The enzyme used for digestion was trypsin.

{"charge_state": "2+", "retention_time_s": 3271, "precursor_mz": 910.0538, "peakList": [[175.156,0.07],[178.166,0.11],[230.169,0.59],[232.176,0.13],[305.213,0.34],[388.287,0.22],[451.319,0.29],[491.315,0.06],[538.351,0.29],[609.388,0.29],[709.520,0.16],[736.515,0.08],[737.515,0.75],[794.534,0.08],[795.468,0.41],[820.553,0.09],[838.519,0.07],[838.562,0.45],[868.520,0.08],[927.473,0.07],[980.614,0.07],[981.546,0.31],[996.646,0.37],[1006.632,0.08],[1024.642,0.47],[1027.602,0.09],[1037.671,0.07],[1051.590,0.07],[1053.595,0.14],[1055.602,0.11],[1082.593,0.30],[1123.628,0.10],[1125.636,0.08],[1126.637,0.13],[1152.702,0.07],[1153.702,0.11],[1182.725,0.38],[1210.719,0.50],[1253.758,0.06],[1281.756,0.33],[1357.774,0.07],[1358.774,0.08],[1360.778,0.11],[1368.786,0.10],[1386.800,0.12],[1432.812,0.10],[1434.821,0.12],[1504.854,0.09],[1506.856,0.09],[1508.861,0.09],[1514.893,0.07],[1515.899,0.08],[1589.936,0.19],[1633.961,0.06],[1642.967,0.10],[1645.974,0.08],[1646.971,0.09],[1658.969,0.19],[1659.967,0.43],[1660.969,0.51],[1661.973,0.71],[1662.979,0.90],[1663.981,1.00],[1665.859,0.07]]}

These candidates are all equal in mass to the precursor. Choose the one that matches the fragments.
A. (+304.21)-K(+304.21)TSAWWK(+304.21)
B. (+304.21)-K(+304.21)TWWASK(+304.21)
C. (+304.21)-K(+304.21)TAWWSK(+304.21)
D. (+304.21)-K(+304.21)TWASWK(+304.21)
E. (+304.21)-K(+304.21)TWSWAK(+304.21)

B fits best. The b and y ion matches total 8 for A, 12 for B, 8 for C, 9 for D and 8 for E.

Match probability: 99%
Annotation:
m/z 305.213: tag ion
m/z 451.319: y1
m/z 538.351: y2
m/z 609.388: y3
m/z 709.520: a1
m/z 737.515: b1
m/z 795.468: y4
m/z 820.553: b2-18
m/z 838.562: b2
m/z 981.546: y5
m/z 996.646: a3
m/z 1006.632: b3-18
m/z 1024.642: b3
m/z 1082.593: y6
m/z 1182.725: a4
m/z 1210.719: b4
m/z 1253.758: a5
m/z 1281.756: b5
m/z 1368.786: b6